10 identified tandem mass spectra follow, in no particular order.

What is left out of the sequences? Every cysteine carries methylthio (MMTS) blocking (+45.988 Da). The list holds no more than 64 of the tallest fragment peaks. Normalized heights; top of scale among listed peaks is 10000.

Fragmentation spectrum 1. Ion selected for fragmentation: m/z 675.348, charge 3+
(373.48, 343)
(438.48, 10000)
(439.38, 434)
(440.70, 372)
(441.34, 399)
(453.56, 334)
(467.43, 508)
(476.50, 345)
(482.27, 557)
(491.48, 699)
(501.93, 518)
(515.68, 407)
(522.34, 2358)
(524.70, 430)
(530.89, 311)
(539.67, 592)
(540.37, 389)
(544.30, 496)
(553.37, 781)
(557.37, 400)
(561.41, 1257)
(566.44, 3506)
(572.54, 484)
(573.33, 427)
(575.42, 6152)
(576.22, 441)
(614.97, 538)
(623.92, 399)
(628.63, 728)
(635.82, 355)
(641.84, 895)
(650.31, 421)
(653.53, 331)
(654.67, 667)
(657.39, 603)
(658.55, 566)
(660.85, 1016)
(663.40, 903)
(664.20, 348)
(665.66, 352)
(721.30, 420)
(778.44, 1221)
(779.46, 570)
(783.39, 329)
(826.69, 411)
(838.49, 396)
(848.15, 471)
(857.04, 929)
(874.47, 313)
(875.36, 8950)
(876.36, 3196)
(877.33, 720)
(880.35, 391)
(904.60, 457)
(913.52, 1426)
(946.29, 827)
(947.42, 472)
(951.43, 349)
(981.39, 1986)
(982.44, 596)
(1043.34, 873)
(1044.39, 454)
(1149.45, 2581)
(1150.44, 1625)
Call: TPIEKPVDTPAPGAYNPEK, confident, 99%
Fragment assignments: 438.48 [y8++] | 875.36 [y8] | 575.42 [b11++] | 566.44 [b11-H2O++] | 876.36 [y8 M+1] | 1149.45 [b11] | 522.34 [y10++] | 981.39 [b9] | 1150.44 [b11 M+1] | 913.52 [y17++] | 778.44 [y7] | 857.04 [y16++] | 641.84 [y18+++] | 1043.34 [y10] | 946.29 [y9] | 982.44 [b9 M+1] | 539.67 [b10++] | 779.46 [y7 M+1] | 947.42 [y9 M+1] | 1044.39 [y10 M+1] | 650.31 [y5] | 721.30 [y6] | 880.35 [b8]

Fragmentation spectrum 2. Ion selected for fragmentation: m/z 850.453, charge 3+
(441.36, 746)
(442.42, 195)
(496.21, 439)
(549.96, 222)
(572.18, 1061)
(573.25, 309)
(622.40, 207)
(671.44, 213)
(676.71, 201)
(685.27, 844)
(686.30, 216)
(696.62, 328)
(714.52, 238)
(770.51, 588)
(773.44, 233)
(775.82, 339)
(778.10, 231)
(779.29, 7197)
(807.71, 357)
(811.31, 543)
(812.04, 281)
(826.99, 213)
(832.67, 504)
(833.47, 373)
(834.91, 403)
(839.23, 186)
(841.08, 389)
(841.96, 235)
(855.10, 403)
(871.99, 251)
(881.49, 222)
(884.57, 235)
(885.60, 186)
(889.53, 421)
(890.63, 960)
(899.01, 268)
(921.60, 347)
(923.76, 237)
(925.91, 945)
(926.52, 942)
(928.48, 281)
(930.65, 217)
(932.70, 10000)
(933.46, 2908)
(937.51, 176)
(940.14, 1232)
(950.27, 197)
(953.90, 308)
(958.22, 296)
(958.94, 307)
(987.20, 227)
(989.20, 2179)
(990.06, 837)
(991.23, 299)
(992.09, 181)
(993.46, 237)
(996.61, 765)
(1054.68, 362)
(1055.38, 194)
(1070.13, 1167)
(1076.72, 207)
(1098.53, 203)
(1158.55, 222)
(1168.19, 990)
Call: DVPVFIVASDTVTWVLNPGVQHR, fairly confident, 90%
Fragment assignments: 779.29 [y21+++] | 940.14 [y17++] | 1070.13 [y19++] | 1168.19 [y21++] | 890.63 [y16++] | 996.61 [y18++] | 770.51 [b7] | 855.10 [y15++] | 928.48 [b9] | 671.44 [b6]

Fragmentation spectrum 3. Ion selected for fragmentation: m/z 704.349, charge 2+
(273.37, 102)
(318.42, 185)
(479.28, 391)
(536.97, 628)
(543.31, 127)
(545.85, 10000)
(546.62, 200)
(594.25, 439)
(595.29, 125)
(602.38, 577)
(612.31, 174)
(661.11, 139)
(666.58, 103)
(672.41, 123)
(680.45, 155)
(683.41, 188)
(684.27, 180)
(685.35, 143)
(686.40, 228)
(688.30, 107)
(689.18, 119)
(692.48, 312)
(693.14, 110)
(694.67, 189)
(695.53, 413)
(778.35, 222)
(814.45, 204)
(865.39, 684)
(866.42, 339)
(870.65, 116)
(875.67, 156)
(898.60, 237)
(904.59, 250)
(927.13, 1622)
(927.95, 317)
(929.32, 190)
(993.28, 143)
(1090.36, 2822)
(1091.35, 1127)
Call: FGIPQSAIDSMNK, confident, 99%
Fragment assignments: 545.85 [y10++] | 1090.36 [y10] | 1091.35 [y10 M+1] | 865.39 [y8] | 594.25 [y5] | 695.53 [precursor-H2O++] | 479.28 [y4] | 866.42 [y8 M+1] | 778.35 [y7] | 814.45 [b8] | 595.29 [y5 M+1]

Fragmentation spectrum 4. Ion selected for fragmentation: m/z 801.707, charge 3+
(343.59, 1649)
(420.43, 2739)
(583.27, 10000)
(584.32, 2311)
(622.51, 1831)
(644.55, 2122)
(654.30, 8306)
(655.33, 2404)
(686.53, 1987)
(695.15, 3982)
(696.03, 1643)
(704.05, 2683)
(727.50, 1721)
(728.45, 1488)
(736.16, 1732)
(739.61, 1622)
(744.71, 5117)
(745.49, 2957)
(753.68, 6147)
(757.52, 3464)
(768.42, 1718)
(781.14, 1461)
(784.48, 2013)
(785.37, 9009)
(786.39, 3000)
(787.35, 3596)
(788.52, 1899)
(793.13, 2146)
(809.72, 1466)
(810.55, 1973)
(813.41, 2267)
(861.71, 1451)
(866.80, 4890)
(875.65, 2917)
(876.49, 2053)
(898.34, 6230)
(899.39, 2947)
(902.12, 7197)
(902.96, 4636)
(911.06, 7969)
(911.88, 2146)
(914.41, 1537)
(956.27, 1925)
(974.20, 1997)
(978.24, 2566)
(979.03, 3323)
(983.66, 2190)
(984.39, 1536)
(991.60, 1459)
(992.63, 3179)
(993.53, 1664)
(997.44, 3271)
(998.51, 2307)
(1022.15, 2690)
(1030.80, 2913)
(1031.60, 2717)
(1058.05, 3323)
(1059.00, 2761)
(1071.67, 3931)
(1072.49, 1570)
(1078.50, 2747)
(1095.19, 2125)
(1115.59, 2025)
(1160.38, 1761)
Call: TFPAHFQNNWYVLMAYMNR, confident, 99%
Fragment assignments: 583.27 [y4] | 785.37 [y6] | 654.30 [y5] | 911.06 [b15++] | 902.12 [b15-H2O++] | 898.34 [y7] | 753.68 [b12++] | 1058.05 [b17++] | 997.44 [y8] | 992.63 [b16++] | 786.39 [y6 M+1] | 899.39 [y7 M+1] | 875.65 [b14++] | 1078.50 [y17++] | 704.05 [b11++] | 655.33 [y5 M+1] | 584.32 [y4 M+1] | 998.51 [y8 M+1] | 622.51 [b10++]

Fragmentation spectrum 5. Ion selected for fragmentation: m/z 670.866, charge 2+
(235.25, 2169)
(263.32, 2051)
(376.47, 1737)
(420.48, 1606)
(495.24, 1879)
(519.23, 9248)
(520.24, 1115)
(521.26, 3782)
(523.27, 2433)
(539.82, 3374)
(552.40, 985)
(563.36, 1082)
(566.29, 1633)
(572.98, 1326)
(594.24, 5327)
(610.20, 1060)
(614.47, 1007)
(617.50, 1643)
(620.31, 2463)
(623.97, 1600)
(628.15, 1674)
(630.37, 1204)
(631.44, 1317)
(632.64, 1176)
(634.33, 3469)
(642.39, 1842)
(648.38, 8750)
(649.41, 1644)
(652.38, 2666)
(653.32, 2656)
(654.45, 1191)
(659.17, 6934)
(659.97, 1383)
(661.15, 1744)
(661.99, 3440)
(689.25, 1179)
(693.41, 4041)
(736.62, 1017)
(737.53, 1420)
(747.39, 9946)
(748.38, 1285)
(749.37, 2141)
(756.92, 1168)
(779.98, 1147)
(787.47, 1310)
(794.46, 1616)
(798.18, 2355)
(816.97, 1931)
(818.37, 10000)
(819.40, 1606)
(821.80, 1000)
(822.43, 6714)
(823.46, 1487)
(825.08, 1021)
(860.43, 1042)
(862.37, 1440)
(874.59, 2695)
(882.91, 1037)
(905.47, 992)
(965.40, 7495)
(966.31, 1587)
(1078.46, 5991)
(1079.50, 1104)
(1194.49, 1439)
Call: YVLFAVEPQFK, confident, 99%
Fragment assignments: 818.37 [y7] | 747.39 [y6] | 519.23 [y4] | 648.38 [y5] | 965.40 [y8] | 822.43 [b7] | 1078.46 [y9] | 594.24 [b5] | 693.41 [b6] | 661.99 [precursor-H2O++] | 539.82 [y9++] | 523.27 [b4] | 235.25 [a2] | 263.32 [b2] | 495.24 [a4] | 649.41 [y5 M+1] | 819.40 [y7 M+1] | 966.31 [y8 M+1] | 823.46 [b7 M+1] | 1194.49 [b10] | 748.38 [y6 M+1] | 520.24 [y4 M+1] | 1079.50 [y9 M+1]

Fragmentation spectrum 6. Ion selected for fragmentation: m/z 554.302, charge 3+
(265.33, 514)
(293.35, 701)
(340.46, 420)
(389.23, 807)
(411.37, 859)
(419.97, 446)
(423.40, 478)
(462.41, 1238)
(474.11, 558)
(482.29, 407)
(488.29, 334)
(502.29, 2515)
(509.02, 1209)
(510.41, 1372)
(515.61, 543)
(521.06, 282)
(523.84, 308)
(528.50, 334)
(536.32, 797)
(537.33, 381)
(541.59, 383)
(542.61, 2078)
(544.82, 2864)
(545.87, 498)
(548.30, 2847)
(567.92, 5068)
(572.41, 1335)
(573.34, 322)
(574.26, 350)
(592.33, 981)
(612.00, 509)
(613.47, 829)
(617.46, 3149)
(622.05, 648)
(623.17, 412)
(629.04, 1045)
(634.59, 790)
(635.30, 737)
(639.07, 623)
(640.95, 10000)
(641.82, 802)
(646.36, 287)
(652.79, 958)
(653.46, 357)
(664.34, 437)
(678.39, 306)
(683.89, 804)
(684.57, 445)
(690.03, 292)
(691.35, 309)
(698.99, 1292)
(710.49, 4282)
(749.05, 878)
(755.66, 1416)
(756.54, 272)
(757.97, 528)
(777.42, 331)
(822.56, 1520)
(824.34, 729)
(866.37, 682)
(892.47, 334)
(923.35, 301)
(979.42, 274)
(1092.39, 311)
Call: QLDAVNQDLLKFEK, confident, 99%
Fragment assignments: 567.92 [y9++] | 710.49 [y12++] | 617.46 [y10++] | 548.30 [precursor-H2O+++] | 652.79 [y11++] | 749.05 [b13-H2O++] | 389.23 [y6++] | 866.37 [b8-H2O] | 423.40 [y3] | 664.34 [y5] | 892.47 [y7] | 777.42 [y6] | 646.36 [y5-H2O]

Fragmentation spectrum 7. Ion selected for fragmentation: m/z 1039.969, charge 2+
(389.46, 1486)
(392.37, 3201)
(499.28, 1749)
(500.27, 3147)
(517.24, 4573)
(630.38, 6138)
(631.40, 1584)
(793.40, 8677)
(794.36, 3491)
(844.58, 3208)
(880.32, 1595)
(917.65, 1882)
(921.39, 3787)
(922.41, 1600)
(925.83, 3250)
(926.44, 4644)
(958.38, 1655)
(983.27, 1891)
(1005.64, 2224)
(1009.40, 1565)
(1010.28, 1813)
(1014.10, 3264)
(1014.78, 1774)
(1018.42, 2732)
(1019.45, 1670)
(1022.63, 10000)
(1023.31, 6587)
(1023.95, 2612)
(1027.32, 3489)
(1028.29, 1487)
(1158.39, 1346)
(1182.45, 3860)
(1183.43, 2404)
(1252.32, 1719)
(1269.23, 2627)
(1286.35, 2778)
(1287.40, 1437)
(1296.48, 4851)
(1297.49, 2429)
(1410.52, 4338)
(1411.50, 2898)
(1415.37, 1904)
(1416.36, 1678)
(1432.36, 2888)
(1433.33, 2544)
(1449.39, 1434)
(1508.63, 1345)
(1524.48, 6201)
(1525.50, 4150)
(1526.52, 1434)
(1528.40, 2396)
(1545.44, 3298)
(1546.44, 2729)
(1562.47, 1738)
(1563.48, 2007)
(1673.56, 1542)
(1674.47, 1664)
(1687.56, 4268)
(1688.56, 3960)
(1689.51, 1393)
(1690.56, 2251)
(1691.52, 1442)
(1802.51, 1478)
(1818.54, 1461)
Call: NNYYNNNFNQYLQQNK, confident, 99%
Fragment assignments: 793.40 [y6] | 1524.48 [y12] | 630.38 [y5] | 1296.48 [y10] | 517.24 [y4] | 1410.52 [y11] | 1687.56 [y13] | 1525.50 [y12 M+1] | 1688.56 [y13 M+1] | 1182.45 [y9] | 921.39 [y7] | 794.36 [y6 M+1] | 925.83 [y14++] | 844.58 [y13++] | 1411.50 [y11 M+1] | 1432.36 [b11-NH3] | 1286.35 [b10] | 1018.42 [y8-NH3] | 1269.23 [b10-NH3] | 1433.33 [b11-NH3 M+1] | 1297.49 [y10 M+1] | 1183.43 [y9 M+1] | 1690.56 [b13] | 1563.48 [b12 M+1] | 499.28 [y4-H2O] | 1562.47 [b12] | 1019.45 [y8-NH3 M+1] | 1674.47 [b13-NH3 M+1] | 922.41 [y7 M+1] | 880.32 [b7-NH3] | 631.40 [y5 M+1] | 1673.56 [b13-NH3] | 1818.54 [b14] | 1691.52 [b13 M+1] | 1287.40 [b10 M+1] | 1449.39 [b11] | 1158.39 [b9]

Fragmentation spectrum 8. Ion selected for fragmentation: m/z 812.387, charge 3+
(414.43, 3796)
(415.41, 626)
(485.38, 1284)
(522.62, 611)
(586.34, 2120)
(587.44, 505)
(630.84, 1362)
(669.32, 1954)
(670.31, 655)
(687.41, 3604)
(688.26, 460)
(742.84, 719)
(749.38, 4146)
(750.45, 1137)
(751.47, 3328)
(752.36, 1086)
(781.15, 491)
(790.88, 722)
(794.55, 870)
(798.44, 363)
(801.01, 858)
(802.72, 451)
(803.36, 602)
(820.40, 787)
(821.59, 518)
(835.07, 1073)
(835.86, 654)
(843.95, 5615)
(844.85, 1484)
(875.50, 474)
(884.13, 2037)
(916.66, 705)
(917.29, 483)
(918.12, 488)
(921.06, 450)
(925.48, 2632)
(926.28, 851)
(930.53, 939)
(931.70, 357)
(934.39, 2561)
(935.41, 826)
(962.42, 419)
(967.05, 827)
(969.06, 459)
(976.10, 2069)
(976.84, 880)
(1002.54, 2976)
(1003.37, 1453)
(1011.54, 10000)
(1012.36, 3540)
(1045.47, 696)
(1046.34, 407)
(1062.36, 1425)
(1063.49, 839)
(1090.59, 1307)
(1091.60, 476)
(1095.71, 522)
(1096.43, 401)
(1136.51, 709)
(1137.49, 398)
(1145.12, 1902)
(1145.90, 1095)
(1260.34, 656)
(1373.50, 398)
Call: RVPMGQPSECEIQNAYTAPAVK, confident, 99%
Fragment assignments: 1011.54 [b18++] | 843.95 [b15++] | 749.38 [y7] | 414.43 [y4] | 687.41 [b12++] | 751.47 [b13++] | 1002.54 [b18-H2O++] | 925.48 [b16++] | 934.39 [y9] | 586.34 [y6] | 976.10 [b17++] | 884.13 [y16++] | 669.32 [b6] | 1145.12 [b21++] | 1062.36 [y10] | 630.84 [b11++] | 1090.59 [y20++] | 485.38 [y5] | 750.45 [y7 M+1] | 835.07 [b15-H2O++ or y15++] | 976.84 [y18++] | 1063.49 [y10 M+1] | 967.05 [b17-H2O++] | 935.41 [y9 M+1] | 820.40 [y8] | 1045.47 [y10-NH3] | 1260.34 [b11] | 670.31 [b6 M+1] | 415.41 [y4 M+1] | 803.36 [y8-NH3] | 1095.71 [b20++] | 821.59 [y8 M+1] | 587.44 [y6 M+1] | 1046.34 [y10-NH3 M+1] | 1373.50 [b12]

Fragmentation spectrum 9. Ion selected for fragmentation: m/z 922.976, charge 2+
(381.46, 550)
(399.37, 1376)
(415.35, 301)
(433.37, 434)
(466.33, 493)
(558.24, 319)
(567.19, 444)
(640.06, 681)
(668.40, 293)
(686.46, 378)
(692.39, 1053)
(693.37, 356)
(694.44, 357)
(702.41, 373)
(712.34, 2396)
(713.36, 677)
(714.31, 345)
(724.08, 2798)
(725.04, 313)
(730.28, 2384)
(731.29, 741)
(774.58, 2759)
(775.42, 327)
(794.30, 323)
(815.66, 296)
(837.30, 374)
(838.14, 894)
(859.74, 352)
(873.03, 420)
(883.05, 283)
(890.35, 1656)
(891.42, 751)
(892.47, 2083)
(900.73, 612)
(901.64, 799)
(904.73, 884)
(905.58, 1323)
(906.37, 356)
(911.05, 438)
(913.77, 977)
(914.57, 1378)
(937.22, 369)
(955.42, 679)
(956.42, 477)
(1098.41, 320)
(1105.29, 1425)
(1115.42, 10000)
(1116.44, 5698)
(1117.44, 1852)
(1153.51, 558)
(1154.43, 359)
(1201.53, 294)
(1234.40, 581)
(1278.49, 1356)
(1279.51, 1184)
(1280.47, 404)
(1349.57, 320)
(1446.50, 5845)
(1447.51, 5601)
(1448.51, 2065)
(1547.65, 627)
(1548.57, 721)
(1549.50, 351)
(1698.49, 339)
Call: TPVTPAYPQPTPEYGVK, confident, 99%
Fragment assignments: 1115.42 [y10] | 1446.50 [y13] | 1116.44 [y10 M+1] | 1447.51 [y13 M+1] | 724.08 [y13++] | 774.58 [y14++] | 712.34 [b7-H2O] | 730.28 [b7] | 890.35 [y8] | 399.37 [b4] | 1278.49 [y11] | 1279.51 [y11 M+1] | 692.39 [y6] | 913.77 [precursor-H2O++] | 891.42 [y8 M+1] | 731.29 [b7 M+1] | 1548.57 [y14 M+1] | 955.42 [b9] | 713.36 [b7-H2O M+1] | 1547.65 [y14] | 1153.51 [b11] | 466.33 [y4] | 956.42 [b9 M+1] | 567.19 [b6] | 702.41 [a7] | 1154.43 [b11 M+1] | 693.37 [y6 M+1] | 1098.41 [y10-NH3] | 1349.57 [y12] | 558.24 [y10++]

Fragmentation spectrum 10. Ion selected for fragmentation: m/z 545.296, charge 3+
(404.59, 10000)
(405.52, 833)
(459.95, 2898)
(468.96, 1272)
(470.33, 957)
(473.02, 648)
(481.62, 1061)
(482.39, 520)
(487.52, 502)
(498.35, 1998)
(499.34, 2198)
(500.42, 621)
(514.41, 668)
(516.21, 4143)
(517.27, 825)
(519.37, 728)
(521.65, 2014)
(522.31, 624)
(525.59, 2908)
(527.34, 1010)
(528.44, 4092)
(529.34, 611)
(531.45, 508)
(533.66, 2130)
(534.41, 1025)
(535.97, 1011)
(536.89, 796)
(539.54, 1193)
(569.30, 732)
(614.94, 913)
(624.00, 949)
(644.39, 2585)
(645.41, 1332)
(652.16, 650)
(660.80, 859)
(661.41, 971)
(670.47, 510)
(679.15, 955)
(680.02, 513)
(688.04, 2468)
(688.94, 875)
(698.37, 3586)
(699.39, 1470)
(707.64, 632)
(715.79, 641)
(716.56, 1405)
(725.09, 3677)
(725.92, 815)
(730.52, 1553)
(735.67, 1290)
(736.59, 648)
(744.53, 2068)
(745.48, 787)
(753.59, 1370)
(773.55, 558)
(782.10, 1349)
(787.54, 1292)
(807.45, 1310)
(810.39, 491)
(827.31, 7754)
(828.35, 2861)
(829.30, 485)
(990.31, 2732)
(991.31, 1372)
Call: ANQRVEEYKQQIK, confident, 99%
Fragment assignments: 404.59 [y6++] | 827.31 [b7] | 516.21 [y4] | 725.09 [y11++] | 698.37 [b6] | 828.35 [b7 M+1] | 644.39 [y5] | 688.04 [b11++] | 744.53 [b12++] | 699.39 [b6 M+1] | 782.10 [y12++] | 645.41 [y5 M+1] | 807.45 [y6] | 468.96 [y7++] | 539.54 [precursor-H2O+++] | 470.33 [b4] | 624.00 [b10++] | 614.94 [b10-H2O++] | 660.80 [y10++] | 517.27 [y4 M+1] | 569.30 [b5] | 715.79 [y11-H2O++]

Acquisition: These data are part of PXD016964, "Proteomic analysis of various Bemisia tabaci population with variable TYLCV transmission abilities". Sample source (organism): Bemisia tabaci. Sample conditions: material: whole adult insects; medium: cotton seedlings. Digest: trypsin. Instrument used: LTQ Orbitrap Velos. Expect fragment mass errors of up to 0.5 m/z.